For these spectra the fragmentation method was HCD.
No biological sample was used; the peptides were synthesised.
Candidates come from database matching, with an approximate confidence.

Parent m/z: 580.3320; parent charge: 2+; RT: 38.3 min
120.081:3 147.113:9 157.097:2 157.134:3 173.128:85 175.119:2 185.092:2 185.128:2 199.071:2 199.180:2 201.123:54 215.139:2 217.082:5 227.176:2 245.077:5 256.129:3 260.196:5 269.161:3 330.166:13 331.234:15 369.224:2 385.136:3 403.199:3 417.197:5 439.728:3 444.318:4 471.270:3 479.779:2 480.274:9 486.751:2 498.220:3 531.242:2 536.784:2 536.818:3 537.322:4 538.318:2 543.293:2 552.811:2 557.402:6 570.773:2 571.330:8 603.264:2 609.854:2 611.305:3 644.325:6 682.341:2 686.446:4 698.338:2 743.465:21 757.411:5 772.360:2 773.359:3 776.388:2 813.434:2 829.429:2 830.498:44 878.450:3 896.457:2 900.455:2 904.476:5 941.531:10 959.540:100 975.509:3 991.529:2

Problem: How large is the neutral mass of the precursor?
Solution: The value is 1158.649 Da, the product of (m/z − 1.00728) and 2.

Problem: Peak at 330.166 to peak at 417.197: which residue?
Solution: A gap of 87.031 fits serine (S), residue mass 87.032.

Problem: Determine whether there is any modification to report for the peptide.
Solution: No modification to report.

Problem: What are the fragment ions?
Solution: y1 +K 147.113, y2 +I 260.196, y3 +A 331.234, y4 +I 444.318, y5 +L 557.402, y6 +E 686.446, y7 +G 743.465, y8 +S 830.498, y9 +E 959.540, y9²⁺ 480.274, y10²⁺ +I 536.818, b2 +SI 201.123, b3 +E 330.166, b4 +S 417.197, b6 +GE 603.264, b8 +LI 829.429, y9-H2O 941.531, y9-H2O²⁺ 471.270, b7-H2O 698.338, a2 173.128, precursor-H2O²⁺ 571.330, IA-CO internal 157.134, IA internal 185.128, ES-H2O internal 199.071, LI-CO internal 199.180, ES internal 217.082, LI internal 227.176

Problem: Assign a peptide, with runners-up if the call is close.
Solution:
- SIESGELIAIK, 99%

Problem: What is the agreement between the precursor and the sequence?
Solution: m/z (calc) = 580.3321; error = -0.1 ppm.

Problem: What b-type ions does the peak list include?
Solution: b2, b3, b4, b6 and b8.

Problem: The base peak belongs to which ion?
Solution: The m/z 959.540 peak is y9, meaning the last 9 residues (ESGELIAIK), charge 1+.